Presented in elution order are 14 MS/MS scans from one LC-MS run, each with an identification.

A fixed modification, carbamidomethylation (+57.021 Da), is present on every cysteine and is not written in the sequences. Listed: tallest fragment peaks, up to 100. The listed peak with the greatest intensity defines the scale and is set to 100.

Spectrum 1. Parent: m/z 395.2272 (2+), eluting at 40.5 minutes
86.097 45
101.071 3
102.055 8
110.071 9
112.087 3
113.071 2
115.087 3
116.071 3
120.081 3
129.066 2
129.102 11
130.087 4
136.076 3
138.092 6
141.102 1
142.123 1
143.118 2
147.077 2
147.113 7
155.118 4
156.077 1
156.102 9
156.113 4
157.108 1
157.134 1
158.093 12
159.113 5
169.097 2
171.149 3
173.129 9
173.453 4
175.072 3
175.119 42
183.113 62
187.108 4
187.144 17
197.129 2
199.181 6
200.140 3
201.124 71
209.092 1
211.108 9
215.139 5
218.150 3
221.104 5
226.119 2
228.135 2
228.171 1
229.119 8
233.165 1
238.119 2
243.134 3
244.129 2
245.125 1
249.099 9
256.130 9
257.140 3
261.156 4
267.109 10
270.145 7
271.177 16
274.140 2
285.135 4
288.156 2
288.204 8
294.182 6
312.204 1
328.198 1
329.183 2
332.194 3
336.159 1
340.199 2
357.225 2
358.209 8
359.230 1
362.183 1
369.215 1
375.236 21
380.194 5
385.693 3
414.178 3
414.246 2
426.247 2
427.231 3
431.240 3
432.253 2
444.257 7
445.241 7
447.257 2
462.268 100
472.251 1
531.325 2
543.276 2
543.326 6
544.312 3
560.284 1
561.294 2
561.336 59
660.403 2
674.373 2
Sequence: EVVSSLR [very strong]
Explained peaks: 175.119 y1; 288.204 y2; 375.236 y3; 462.268 y4; 561.336 y5; 660.403 y6; 229.119 b2; 157.108 y1-18; 158.093 y1-17; 271.177 y2-17; 357.225 y3-18; 358.209 y3-17; 444.257 y4-18; 445.241 y4-17; 543.326 y5-18; 544.312 y5-17; 211.108 b2-18; 102.055 a1; 201.124 a2; 147.077 int. SS-28; 159.113 int. VS-28; 169.097 int. VS-18; 175.072 int. SS; 187.108 int. VS; 256.130 int. VSS-18; 270.145 int. SSL-18; 274.140 int. VSS; 288.156 int. SSL; 86.097 Imm-L/I; 112.087 Imm-R-17

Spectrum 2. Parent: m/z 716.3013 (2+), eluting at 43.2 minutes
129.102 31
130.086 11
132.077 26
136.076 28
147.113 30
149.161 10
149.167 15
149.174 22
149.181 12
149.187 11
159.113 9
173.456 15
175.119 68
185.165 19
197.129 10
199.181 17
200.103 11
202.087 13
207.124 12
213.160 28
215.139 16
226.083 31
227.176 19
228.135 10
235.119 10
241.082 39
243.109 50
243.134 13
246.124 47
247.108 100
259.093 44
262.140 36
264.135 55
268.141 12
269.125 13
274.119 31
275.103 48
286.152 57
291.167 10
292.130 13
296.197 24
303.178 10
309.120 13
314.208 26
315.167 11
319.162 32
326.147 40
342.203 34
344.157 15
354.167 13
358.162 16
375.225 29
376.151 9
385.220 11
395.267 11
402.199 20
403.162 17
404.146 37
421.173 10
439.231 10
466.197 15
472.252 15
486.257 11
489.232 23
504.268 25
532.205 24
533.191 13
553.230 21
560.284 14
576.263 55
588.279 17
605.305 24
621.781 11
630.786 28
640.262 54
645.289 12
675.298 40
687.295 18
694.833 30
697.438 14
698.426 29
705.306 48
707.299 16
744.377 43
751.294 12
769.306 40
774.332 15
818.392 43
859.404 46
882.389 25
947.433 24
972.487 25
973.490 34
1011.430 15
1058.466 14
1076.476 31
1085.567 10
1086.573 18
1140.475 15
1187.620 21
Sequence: QYEELESSM[Oxidation]GDK [very strong]
Explained peaks: 147.113 y1; 262.140 y2; 319.162 y3; 466.197 y4; 553.230 y5; 640.262 y6; 769.306 y7; 882.389 y8; 1011.430 y9; 1140.475 y10; 292.130 b2; 421.173 b3; 129.102 y1-18; 130.086 y1-17; 402.199 y4-64; 489.232 y5-64; 576.263 y6-64; 705.306 y7-64; 751.294 y7-18; 376.151 y7-18(2+); 818.392 y8-64; 947.433 y9-64; 1076.476 y10-64; 274.119 b2-18; 275.103 b2-17; 403.162 b3-18; 404.146 b3-17; 532.205 b4-18; 533.191 b4-17; 645.289 b5-18; 774.332 b6-18; 264.135 a2; 707.299 precursor-18(2+); 136.076 Imm-Y

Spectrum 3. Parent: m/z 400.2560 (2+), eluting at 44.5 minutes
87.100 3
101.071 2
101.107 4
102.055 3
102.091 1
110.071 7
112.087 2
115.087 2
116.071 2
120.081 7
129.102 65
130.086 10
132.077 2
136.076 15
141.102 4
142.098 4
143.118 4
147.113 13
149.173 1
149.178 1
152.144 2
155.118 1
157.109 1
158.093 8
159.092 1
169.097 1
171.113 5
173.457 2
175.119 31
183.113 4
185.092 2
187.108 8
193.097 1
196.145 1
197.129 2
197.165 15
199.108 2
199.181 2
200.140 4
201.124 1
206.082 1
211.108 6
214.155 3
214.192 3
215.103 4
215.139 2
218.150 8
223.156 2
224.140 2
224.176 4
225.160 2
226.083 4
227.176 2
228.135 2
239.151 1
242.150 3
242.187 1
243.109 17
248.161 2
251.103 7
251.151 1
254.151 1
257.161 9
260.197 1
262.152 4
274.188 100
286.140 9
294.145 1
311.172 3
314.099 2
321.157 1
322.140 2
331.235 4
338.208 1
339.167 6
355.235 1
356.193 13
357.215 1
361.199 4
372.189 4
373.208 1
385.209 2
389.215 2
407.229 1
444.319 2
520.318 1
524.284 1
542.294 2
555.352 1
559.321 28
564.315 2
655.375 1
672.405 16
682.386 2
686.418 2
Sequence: INQLIAK [strong]
Explained peaks: 147.113 y1; 218.150 y2; 331.235 y3; 444.319 y4; 686.418 y6; 228.135 b2; 356.193 b3; 129.102 y1-18; 130.086 y1-17; 201.124 y2-17; 555.352 y5-17; 211.108 b2-17; 339.167 b3-17; 200.140 a2; 101.071 Imm-Q; 101.107 Imm-K

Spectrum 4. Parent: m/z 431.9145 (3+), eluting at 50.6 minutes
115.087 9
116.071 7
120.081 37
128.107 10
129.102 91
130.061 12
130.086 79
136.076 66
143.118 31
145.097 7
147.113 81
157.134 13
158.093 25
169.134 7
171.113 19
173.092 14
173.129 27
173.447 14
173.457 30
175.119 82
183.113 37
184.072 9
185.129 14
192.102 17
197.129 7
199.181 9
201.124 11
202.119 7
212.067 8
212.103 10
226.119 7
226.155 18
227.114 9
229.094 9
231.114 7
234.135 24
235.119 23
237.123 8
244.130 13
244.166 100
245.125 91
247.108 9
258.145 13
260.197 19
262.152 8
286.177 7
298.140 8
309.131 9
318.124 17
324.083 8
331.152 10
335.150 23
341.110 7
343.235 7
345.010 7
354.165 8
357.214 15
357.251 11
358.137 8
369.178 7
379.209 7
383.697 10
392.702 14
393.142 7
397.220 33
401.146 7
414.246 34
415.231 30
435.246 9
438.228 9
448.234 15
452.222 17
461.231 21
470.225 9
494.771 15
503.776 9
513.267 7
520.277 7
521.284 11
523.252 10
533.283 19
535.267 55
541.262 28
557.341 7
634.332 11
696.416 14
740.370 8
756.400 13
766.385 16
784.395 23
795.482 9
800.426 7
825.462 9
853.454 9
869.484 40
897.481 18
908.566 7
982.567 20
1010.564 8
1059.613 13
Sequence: HPNSDRLTLLK [strong]
Explained peaks: 147.113 y1; 260.197 y2; 1059.613 y9; 235.119 b2; 354.165 b6(2+); 461.231 b8(2+); 129.102 y1-18; 130.086 y1-17; 331.152 b3-18; 452.222 b8-18(2+)

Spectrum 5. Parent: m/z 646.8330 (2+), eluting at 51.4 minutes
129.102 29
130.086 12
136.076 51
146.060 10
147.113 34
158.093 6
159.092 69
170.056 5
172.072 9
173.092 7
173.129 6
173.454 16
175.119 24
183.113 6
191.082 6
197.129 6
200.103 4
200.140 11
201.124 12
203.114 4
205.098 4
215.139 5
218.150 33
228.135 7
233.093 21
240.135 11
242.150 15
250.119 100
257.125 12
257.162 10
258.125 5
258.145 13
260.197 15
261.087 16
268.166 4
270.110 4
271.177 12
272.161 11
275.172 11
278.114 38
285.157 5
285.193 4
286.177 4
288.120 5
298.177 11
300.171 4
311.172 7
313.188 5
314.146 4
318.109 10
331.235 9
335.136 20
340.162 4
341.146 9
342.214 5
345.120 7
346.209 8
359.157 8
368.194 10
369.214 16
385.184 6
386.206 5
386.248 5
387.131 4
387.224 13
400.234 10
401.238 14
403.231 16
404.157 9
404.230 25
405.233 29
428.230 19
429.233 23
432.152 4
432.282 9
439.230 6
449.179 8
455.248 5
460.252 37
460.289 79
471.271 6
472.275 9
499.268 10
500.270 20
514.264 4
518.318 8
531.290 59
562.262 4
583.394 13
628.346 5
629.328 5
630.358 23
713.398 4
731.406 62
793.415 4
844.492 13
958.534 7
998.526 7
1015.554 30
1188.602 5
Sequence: NYGNITVAGGAQK [very strong]
Explained peaks: 147.113 y1; 275.172 y2; 346.209 y3; 403.231 y4; 460.252 y5; 531.290 y6; 630.358 y7; 731.406 y8; 844.492 y9; 958.534 y10; 1015.554 y11; 278.114 b2; 335.136 b3; 449.179 b4; 562.262 b5; 129.102 y1-18; 130.086 y1-17; 257.162 y2-18; 258.145 y2-17; 386.206 y4-17; 514.264 y6-17; 713.398 y8-18; 998.526 y11-17; 261.087 b2-17; 318.109 b3-17; 432.152 b4-17; 250.119 a2; 172.072 int. GN; 173.129 int. TV-28; 183.113 int. TV-18; 197.129 int. IT-18; 200.103 int. AQ; 200.140 int. NI-28; 201.124 int. TV; 215.139 int. IT; 228.135 int. NI; 257.125 int. GAQ; 272.161 int. TVA; 285.157 int. GNI; 314.146 int. GGAQ; 136.076 Imm-Y

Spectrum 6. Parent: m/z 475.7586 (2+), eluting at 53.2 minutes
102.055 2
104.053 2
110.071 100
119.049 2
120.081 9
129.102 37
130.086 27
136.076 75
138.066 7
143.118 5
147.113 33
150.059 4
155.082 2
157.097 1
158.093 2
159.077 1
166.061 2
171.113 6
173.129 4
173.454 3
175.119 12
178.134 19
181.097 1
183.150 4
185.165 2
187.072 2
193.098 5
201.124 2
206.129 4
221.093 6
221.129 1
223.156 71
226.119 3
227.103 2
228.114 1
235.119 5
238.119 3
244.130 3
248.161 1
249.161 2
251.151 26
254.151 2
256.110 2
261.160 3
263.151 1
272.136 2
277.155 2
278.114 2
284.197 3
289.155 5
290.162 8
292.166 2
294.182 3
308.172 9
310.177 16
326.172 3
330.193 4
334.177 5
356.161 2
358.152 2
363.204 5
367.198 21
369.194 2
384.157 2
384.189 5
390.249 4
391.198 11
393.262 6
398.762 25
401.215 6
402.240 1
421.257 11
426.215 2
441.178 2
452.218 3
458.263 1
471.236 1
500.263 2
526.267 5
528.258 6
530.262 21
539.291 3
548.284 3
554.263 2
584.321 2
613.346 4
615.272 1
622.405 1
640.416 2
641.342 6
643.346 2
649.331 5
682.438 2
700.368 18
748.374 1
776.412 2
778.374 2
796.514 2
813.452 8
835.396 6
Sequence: HIGIYGYK [very strong]
Explained peaks: 147.113 y1; 310.177 y2; 367.198 y3; 530.262 y4; 643.346 y5; 700.368 y6; 813.452 y7; 251.151 b2; 308.172 b3; 421.257 b4; 584.321 b5; 641.342 b6; 129.102 y1-18; 130.086 y1-17; 292.166 y2-18; 290.162 b3-18; 223.156 a2; 393.262 a4; 613.346 a6; 143.118 int. IG-28; 171.113 int. IG; 193.098 int. YG-28; 221.093 int. YG; 249.161 int. IY-28; 277.155 int. IY; 284.197 int. IGI; 334.177 int. GIY; 384.157 int. YGY; 391.198 int. GIYG; 110.071 Imm-H; 136.076 Imm-Y

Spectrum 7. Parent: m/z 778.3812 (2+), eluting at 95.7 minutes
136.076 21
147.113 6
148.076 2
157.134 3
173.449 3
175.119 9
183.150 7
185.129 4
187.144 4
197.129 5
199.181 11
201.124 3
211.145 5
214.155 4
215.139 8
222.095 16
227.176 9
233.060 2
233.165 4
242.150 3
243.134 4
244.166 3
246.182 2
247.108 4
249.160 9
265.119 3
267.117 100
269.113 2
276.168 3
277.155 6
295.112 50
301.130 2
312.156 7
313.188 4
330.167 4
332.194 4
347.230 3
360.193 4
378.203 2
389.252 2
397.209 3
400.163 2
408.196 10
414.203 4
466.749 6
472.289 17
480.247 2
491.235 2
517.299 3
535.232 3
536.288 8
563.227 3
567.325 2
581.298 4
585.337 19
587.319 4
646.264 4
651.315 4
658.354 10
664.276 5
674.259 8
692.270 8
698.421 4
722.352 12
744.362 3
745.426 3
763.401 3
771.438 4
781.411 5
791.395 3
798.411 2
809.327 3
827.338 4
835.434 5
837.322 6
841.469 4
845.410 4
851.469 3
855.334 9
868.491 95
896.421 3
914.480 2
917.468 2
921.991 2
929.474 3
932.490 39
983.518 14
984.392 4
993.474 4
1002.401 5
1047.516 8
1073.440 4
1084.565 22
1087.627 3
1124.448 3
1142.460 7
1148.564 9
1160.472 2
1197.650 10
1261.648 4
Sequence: MYLTDPIADM[Oxidation]LTR [very strong]
Explained peaks: 175.119 y1; 276.168 y2; 389.252 y3; 536.288 y4; 651.315 y5; 722.352 y6; 835.434 y7; 932.490 y8; 466.749 y8(2+); 1047.516 y9; 1148.564 y10; 1261.648 y11; 295.112 b2; 408.196 b3; 472.289 y4-64; 587.319 y5-64; 658.354 y6-64; 771.438 y7-64; 868.491 y8-64; 914.480 y8-18; 983.518 y9-64; 1084.565 y10-64; 1197.650 y11-64; 491.235 b4-18; 267.117 a2; 312.156 int. LTD-18; 330.167 int. LTD; 360.193 int. YLT-18; 378.203 int. YLT; 397.209 int. DPIA; 136.076 Imm-Y

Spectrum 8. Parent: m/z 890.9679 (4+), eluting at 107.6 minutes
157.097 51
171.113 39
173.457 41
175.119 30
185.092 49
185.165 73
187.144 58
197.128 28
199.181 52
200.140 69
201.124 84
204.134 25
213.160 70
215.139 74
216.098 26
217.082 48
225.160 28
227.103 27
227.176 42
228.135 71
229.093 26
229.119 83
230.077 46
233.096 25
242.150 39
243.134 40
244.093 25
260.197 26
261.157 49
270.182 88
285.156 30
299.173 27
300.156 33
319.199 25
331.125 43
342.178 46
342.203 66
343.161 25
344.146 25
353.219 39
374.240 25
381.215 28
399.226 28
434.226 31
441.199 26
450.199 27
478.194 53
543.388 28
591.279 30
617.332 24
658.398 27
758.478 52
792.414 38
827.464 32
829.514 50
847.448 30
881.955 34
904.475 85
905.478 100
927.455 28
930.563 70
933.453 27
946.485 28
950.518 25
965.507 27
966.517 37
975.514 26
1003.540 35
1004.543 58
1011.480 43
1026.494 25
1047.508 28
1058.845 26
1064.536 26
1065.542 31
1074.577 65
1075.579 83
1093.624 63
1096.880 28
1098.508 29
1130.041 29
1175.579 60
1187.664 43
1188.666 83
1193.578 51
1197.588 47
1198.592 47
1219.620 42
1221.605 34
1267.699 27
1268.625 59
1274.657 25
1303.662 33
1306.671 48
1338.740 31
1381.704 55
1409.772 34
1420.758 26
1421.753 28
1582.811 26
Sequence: LVEMQSEGGAAGTVHGSLQAGALTTTYTASQGLLLK [strong]
Explained peaks: 260.197 y2; 187.144 y3(2+); 543.388 y5; 758.478 y7; 829.514 y8; 930.563 y9; 1093.624 y10; 213.160 b2; 342.203 b3; 1026.494 b22(2+); 1175.579 b25-17(2+); 185.165 a2

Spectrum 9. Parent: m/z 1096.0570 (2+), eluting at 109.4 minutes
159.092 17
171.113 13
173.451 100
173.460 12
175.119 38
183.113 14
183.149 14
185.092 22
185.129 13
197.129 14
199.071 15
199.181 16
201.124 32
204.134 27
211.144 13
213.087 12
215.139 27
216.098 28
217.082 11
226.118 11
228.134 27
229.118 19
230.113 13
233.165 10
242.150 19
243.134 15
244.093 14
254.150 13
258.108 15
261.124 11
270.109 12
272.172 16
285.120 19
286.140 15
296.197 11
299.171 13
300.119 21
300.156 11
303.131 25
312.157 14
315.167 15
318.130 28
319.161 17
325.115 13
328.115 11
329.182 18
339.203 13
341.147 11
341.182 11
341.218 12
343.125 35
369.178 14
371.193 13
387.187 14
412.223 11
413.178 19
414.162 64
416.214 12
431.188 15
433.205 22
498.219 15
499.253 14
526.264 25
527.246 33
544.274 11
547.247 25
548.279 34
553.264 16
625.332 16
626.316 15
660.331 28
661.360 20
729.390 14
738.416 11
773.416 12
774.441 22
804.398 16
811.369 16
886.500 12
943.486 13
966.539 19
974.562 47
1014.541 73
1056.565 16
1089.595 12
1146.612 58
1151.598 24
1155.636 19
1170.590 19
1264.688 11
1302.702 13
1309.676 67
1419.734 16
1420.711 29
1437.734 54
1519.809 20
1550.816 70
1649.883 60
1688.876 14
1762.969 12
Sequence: KINMFNNEWQLLLNNDGK [strong]
Explained peaks: 204.134 y2; 319.161 y3; 433.205 y4; 547.247 y5; 660.331 y6; 773.416 y7; 886.500 y8; 339.203 b3-17; 159.092 Imm-W

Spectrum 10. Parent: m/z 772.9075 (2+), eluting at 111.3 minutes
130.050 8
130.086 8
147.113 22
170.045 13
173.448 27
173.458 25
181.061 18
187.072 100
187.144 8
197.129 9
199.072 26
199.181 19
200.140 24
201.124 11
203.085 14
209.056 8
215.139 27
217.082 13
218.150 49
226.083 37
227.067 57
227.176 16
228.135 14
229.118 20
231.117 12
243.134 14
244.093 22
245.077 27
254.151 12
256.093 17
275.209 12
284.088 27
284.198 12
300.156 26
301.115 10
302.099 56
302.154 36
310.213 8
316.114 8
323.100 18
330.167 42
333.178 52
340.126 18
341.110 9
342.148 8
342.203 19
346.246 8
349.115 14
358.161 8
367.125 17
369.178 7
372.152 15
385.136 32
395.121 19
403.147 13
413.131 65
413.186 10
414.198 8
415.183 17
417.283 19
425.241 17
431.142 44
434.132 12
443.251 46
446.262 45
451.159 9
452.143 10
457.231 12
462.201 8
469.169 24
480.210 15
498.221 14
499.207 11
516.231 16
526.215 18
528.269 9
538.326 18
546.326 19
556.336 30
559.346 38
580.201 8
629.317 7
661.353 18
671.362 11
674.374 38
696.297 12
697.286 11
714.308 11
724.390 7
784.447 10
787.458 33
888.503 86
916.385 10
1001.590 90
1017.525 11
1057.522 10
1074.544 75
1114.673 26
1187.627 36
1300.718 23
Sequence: EDGEILTLDILDAK [very strong]
Explained peaks: 147.113 y1; 218.150 y2; 333.178 y3; 446.262 y4; 559.346 y5; 674.374 y6; 787.458 y7; 888.503 y8; 1001.590 y9; 1114.673 y10; 245.077 b2; 302.099 b3; 431.142 b4; 130.086 y1-17; 200.140 y2-18; 201.124 y2-17; 227.067 b2-18; 284.088 b3-18; 413.131 b4-18; 526.215 b5-18; 217.082 a2; 403.147 a4; 300.156 int. GEI; 330.167 int. TLD; 342.203 int. LDI; 415.183 int. DGEI; 443.251 int. LTLD; 457.231 int. DILD
Looks chimeric with: ENNEQVMAVLIGENLDEAAKK (3+, m/z 772.39): 244.093 b2; 275.209 y2; 346.246 y3; 417.283 y4; 546.326 y5; 661.353 y6; 714.308 b6; 916.385 b8; 1017.525 y9; 1074.544 y10; 1187.627 y11; 1300.718 y12

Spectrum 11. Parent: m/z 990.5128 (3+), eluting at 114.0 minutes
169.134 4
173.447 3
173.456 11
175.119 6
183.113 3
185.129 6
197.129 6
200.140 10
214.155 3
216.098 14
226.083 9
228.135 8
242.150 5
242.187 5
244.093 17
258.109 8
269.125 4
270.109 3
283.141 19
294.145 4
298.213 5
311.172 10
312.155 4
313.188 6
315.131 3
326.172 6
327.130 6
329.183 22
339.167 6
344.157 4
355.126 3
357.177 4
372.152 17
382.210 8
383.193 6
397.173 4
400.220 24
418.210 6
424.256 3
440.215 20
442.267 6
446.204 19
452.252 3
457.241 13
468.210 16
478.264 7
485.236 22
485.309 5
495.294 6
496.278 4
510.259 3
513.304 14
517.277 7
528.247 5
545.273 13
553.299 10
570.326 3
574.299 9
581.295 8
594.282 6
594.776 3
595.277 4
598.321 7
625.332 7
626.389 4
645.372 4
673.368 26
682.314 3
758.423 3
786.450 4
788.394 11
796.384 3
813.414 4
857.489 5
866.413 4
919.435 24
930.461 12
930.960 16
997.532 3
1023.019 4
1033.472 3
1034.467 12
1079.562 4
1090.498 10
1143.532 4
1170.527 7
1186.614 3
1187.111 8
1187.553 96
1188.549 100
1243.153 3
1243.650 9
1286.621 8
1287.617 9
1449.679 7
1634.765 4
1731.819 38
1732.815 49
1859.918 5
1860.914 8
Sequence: GAENILSQIAIKPGQYVPGNMYFTTTR [very strong]
Explained peaks: 175.119 y1; 478.264 y4; 625.332 y5; 788.394 y6; 919.435 y7; 1033.472 y8; 1090.498 y9; 1187.553 y10; 594.282 y10(2+); 1286.621 y11; 1449.679 y12; 1634.765 y14; 1731.819 y15; 866.413 y15(2+); 1859.918 y16; 930.461 y16(2+); 1186.614 y21(2+); 1243.153 y22(2+); 258.109 b3; 372.152 b4; 485.236 b5; 598.321 b6; 813.414 b8; 997.532 b10; 1170.527 y10-17; 355.126 b4-17; 468.210 b5-17; 581.295 b6-17; 796.384 b8-17; 344.157 a4; 457.241 a5; 570.326 a6; 269.125 int. PGN; 283.141 int. PGQ; 298.213 int. IAI; 311.172 int. LSQ-18; 313.188 int. QIA; 315.131 int. AEN; 329.183 int. LSQ; 339.167 int. ENI-18; 357.177 int. ENI; 400.220 int. SQIA; 442.267 int. ILSQ; 446.204 int. PGQY; 545.273 int. PGQYV; 930.960 y16(2+) isotope; 1187.111 y21(2+) isotope; 1188.549 y10 isotope; 1287.617 y11 isotope; 1732.815 y15 isotope; 1860.914 y16 isotope

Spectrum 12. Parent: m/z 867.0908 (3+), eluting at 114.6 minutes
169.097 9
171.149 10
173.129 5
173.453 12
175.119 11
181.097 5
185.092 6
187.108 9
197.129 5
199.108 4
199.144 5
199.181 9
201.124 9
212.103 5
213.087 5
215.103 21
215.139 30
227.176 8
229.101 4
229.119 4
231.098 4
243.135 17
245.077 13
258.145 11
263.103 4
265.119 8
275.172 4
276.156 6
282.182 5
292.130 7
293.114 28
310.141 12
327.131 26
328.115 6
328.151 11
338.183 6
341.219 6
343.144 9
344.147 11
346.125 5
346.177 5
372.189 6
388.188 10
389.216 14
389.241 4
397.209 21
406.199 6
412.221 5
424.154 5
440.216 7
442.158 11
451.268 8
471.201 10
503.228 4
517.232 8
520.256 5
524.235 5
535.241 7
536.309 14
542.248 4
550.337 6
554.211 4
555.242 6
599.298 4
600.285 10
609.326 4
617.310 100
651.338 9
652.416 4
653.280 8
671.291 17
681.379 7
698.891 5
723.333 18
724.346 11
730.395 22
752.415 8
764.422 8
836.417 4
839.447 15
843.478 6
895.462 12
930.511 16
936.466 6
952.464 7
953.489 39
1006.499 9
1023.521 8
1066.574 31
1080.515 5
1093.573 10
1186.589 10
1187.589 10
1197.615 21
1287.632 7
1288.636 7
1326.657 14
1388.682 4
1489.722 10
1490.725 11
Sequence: VDEPTEPALDPNDLYSIIPMNQK [very strong]
Explained peaks: 275.172 y2; 389.216 y3; 520.256 y4; 617.310 y5; 730.395 y6; 843.478 y7; 930.511 y8; 1093.573 y9; 215.103 b2; 344.147 b3; 542.248 b5; 671.291 b6; 952.464 b9; 258.145 y2-17; 372.189 y3-17; 503.228 y4-17; 600.285 y5-17; 524.235 b5-18; 653.280 b6-18; 187.108 a2; 282.182 int. PAL; 310.141 int. EPT-18; 327.131 int. DPN; 328.151 int. EPT; 343.144 int. PMN; 397.209 int. PALD; 440.216 int. LDPN; 442.158 int. DPND; 471.201 int. PMNQ; 609.326 int. PTEPAL
Looks chimeric with: EIYEMLNSAMVLYR (2+, m/z 866.42): 175.119 y1; 243.135 b2; 338.183 y2; 406.199 b3; 451.268 y3; 535.241 b4; 550.337 y4; 681.379 y5; 752.415 y6; 839.447 y7; 953.489 y8; 1066.574 y9; 1197.615 y10; 1326.657 y11; 1489.722 y12

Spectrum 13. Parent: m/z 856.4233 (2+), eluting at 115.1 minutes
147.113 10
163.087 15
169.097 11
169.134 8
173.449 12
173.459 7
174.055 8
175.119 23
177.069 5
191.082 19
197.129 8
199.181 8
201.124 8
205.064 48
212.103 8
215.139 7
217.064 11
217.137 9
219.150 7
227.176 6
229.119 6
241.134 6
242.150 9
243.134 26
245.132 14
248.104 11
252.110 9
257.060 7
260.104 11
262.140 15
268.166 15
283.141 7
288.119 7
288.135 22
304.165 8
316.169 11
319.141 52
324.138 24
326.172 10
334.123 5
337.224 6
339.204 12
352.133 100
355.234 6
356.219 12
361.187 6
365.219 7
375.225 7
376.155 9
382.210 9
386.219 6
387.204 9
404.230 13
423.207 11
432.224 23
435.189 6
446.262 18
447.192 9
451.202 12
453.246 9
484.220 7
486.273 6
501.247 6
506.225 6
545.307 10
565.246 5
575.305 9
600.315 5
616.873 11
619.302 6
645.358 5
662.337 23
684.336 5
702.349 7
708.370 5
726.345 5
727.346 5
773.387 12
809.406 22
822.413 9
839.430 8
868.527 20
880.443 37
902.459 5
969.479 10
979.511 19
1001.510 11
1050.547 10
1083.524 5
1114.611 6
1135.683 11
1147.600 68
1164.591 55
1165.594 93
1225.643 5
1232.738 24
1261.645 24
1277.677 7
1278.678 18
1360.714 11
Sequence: M[Oxidation]GFVNPAVAFSEALDK [very strong]
Explained peaks: 147.113 y1; 262.140 y2; 375.225 y3; 446.262 y4; 575.305 y5; 662.337 y6; 809.406 y7; 880.443 y8; 979.511 y9; 1050.547 y10; 1147.600 y11; 1261.645 y12; 1360.714 y13; 205.064 b2; 352.133 b3; 451.202 b4; 565.246 b5; 288.135 b3-64; 334.123 b3-18; 387.204 b4-64; 501.247 b5-64; 177.069 a2; 324.138 a3; 423.207 a4; 242.150 int. AVA; 268.166 int. PAV; 283.141 int. NPA; 288.119 int. SEA; 304.165 int. GFV; 339.204 int. PAVA; 361.187 int. FVN; 382.210 int. VNPA; 435.189 int. AFSE; 486.273 int. PAVAF
Looks chimeric with: LELIQLVEQGDQVVK (2+, m/z 855.99): 243.134 b2; 356.219 b3; 645.358 y6; 902.459 y8; 1114.611 y10

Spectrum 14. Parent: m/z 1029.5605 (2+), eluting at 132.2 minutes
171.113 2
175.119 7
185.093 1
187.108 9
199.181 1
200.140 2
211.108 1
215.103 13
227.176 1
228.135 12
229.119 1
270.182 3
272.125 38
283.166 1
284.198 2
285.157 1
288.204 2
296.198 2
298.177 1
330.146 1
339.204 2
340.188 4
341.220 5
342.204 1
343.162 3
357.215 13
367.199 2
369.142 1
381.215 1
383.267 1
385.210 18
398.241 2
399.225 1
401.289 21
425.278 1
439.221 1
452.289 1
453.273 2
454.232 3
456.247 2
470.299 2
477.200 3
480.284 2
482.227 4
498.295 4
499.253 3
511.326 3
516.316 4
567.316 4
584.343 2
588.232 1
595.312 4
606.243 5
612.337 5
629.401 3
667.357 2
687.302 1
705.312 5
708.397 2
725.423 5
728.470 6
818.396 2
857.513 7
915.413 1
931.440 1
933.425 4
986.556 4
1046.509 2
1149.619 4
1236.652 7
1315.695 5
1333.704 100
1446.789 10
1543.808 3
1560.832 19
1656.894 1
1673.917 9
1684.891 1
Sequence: DVGIINLPSYEEVIDLIR [very strong]
Explained peaks: 175.119 y1; 288.204 y2; 401.289 y3; 516.316 y4; 629.401 y5; 728.470 y6; 857.513 y7; 986.556 y8; 1149.619 y9; 1236.652 y10; 1333.704 y11; 667.357 y11(2+); 1446.789 y12; 1560.832 y13; 1673.917 y14; 215.103 b2; 272.125 b3; 385.210 b4; 498.295 b5; 612.337 b6; 725.423 b7; 1315.695 y11-18; 1543.808 y13-17; 1656.894 y14-17; 367.199 b4-18; 480.284 b5-18; 595.312 b6-17; 708.397 b7-17; 187.108 a2; 357.215 a4; 470.299 a5; 584.343 a6; 171.113 int. GI; 185.093 int. PS; 199.181 int. II-28; 200.140 int. IN-28; 211.108 int. EV-18; 227.176 int. II; 228.135 int. IN; 229.119 int. EV; 270.182 int. VGI; 284.198 int. GII; 298.177 int. LPS; 341.220 int. IIN; 342.204 int. EVI; 383.267 int. VGII; 398.241 int. GIIN; 477.200 int. PSYE; 606.243 int. PSYEE; 705.312 int. PSYEEV

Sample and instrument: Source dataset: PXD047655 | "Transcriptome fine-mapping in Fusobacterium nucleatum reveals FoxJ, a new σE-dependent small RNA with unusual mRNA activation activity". The sample material stems from Fusobacterium nucleatum subsp. nucleatum ATCC 23726. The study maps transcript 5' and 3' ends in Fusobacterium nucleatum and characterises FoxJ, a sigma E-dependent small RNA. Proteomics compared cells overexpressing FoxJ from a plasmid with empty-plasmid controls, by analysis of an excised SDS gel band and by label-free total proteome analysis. Experimental condition: strain: ATCC 23726; material: cells; genome: NZ_CP028109.1. The proteins were cleaved with trypsin. Note that the data were acquired on Orbitrap Fusion with HCD fragmentation.